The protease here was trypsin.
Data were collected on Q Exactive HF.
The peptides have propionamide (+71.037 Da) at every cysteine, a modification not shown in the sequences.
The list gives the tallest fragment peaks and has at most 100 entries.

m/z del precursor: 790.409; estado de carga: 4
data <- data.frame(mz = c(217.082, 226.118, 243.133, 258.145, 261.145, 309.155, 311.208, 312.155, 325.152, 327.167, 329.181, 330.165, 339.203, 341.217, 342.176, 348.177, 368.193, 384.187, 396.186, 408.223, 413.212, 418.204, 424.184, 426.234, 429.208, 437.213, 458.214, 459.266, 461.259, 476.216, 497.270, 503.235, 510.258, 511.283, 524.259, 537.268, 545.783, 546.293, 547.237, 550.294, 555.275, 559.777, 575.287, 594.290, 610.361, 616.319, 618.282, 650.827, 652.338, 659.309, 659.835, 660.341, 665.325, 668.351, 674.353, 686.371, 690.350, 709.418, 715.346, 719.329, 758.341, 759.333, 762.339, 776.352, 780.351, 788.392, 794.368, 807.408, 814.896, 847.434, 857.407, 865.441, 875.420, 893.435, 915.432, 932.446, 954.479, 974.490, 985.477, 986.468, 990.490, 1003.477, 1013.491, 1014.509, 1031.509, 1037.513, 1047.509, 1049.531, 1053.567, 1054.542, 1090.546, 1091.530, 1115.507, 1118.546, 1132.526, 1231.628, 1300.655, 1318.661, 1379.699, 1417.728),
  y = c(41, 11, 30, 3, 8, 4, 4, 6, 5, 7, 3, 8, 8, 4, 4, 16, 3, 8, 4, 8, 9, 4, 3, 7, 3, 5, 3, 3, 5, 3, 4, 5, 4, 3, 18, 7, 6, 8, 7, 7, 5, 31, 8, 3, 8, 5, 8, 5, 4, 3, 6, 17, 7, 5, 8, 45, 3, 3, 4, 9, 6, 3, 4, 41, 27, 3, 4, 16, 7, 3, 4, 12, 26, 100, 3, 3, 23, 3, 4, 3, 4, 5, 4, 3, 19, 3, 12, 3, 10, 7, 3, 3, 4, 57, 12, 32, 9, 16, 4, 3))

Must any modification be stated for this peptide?
Yes. Modification list: oxidation on M5.

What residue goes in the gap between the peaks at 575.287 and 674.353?
For a gap of 99.066, the match is valine (V), with residue mass 99.068.

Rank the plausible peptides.
SGLAM[Oxidation]VVNGSAEPSAQLLVSSIGVVGTAEENR
Confidence in the match: probable, 95%
Also possible: SGLAM[Oxidation]VVNGSAEPSAQLLVSISGVVGTAEENR [unlikely, 5%]

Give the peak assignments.
b3: 258.145
b4: 329.181
internal-PSAQ: 384.187
y3: 418.204
y8-H2O²⁺: 429.208
b5: 476.216
internal-PSAQL: 497.270
b6-CH4SO: 511.283
b6: 575.287
y12²⁺: 616.319
y5: 618.282
y13-H2O²⁺: 650.827
y13²⁺: 659.835
b7: 674.353
y6: 719.329
y7-H2O: 758.341
y7-NH3: 759.333
y7: 776.352
b8: 788.392
y8-H2O: 857.407
y8: 875.420
b10-NH3: 915.432
b10: 932.446
y9: 974.490
b11-H2O: 985.477
b11-NH3: 986.468
b11: 1003.477
y10-H2O: 1013.491
y10: 1031.509
b12-NH3: 1115.507
b12: 1132.526
y12: 1231.628
y13-H2O: 1300.655
y13: 1318.661
y14: 1417.728